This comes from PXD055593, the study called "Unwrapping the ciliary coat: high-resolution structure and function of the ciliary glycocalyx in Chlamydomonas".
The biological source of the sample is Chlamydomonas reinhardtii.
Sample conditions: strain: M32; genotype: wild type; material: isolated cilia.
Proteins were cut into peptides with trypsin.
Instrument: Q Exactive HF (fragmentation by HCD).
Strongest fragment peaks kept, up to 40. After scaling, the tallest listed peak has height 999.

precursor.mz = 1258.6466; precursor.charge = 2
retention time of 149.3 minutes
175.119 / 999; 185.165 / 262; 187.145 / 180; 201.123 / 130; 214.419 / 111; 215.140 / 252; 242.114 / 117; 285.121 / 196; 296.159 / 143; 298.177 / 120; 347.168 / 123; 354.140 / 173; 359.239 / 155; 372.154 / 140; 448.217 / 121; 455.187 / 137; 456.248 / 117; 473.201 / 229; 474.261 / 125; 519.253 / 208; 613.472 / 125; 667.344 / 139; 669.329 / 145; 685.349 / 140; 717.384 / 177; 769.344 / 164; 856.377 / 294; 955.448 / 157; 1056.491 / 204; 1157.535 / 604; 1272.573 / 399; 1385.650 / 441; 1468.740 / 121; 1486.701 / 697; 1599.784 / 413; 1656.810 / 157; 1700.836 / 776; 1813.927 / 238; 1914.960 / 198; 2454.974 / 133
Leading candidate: VLSGSGTTITLTLDTTVSSYATGDR
Conf.: high, 99%
Modifications: none | Molecular formula: C106H178N28O42 | Theoretical neutral mass: 2515.2653 Da | Precursor mass error: +5.3 ppm | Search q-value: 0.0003 | Observed mass: 2515.279 Da | Cleavage: one end was not made by the enzyme | Order not fixed by the main ion series: V1-T7, S19-Y20, G23-D24
Marked peaks: 175.119 [y1], 185.165 [a2], 187.145 [int(TI-CO)], 201.123 [int(LS)], 215.140 [int(TI)], 347.168 [y3], 448.217 [y4], 519.253 [y5], 685.349 [b8-H2O], 769.344 [y7], 856.377 [y8], 955.448 [y9], 1056.491 [y10], 1157.535 [y11], 1272.573 [y12], 1385.650 [y13], 1486.701 [y14], 1599.784 [y15], 1700.836 [y16], 1813.927 [y17], 1914.960 [y18]